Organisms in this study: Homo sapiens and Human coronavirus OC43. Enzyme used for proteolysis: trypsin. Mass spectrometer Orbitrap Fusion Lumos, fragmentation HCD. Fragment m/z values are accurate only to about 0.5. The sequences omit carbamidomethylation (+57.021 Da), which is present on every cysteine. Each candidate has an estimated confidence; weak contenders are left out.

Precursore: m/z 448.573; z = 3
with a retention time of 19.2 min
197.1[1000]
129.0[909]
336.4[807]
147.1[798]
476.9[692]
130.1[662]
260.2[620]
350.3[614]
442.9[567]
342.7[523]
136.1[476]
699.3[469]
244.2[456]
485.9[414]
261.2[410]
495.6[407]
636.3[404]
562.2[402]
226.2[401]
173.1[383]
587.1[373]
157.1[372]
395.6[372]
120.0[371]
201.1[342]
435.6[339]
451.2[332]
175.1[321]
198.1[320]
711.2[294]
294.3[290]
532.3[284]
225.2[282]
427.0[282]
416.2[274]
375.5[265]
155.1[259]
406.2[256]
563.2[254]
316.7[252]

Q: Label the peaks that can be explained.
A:
- 120.0: F immonium
- 147.1: y1
- 350.3: b5^2
- 435.6: b7^2
- 442.9: precursor-H2O^3
- 485.9: b8^2
- 532.3: y5
- 562.2: b4
- 699.3: b5

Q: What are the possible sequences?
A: EREFHLGTLNK, probable, 90%

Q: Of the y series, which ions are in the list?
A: y1 and y5.

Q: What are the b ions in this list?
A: b4, b5, b7 and b8.

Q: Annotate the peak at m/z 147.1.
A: The ion at m/z 147.1 is y1, corresponding to the last residue (K), charge 1+.